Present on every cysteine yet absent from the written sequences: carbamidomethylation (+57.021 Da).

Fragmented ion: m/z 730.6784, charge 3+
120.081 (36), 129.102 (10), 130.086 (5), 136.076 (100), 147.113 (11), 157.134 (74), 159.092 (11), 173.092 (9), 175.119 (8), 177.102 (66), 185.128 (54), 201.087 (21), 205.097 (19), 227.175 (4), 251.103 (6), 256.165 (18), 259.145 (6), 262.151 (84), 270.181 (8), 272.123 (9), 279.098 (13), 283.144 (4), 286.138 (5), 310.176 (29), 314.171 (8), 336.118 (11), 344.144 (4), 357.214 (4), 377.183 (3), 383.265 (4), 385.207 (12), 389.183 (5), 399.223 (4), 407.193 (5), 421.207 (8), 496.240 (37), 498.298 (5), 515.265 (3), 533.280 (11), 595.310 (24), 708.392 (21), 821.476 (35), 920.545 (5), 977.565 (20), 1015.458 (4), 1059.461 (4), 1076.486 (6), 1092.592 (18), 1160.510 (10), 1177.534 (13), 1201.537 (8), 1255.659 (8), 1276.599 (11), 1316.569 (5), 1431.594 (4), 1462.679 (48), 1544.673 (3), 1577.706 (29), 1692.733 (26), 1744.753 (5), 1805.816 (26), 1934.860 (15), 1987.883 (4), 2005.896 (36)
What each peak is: y1 +R (175.12), y2 +S (262.15), y4 +RD (533.28), y9 (1076.49), y10 +T (1177.53), y11 +V (1276.60), y12 +W (1462.68), y13 +D (1577.71), y14 +D (1692.73), y15 +L (1805.82), y16 +E (1934.86), y17 +A (2005.90), b2 +AL (185.13), b3 +A (256.17), b4 +E (385.21), y4-H2O (515.27), y9-NH3 (1059.46), y10-NH3 (1160.51), y17-H2O (1987.88), b6-H2O (595.31), a2 (157.13), a4 (357.21), int AE-CO (173.09), int AE (201.09), int LAE (314.17), int LDD (344.14), Imm-W (159.09)
Peptide: ALAELDDWVTGAWNDRDSR - very strong, 99%
PTMs: none
Elemental formula: C94H140N28O33
Theoretical neutral mass: 2189.0138 Da
Bonds covered: 12 of 18
Protein match: Eukaryotic translation initiation factor 3 subunit C (LOC118274724, A0A2H1V5U3)
Taxon: Spodoptera frugiperda

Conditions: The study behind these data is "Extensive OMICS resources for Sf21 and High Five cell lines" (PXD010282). The study covers Spodoptera frugiperda and Trichoplusia ni. Sample conditions: strain: Sf21; material: cells; extract: tryptic peptides, high pH reversed-phase prefractionated; method: MaxQuant Andromeda peak list, HCD FTMS. Proteins were digested with trypsin. Multiply charged fragments may be listed at their singly charged m/z, since the data were charge-deconvoluted.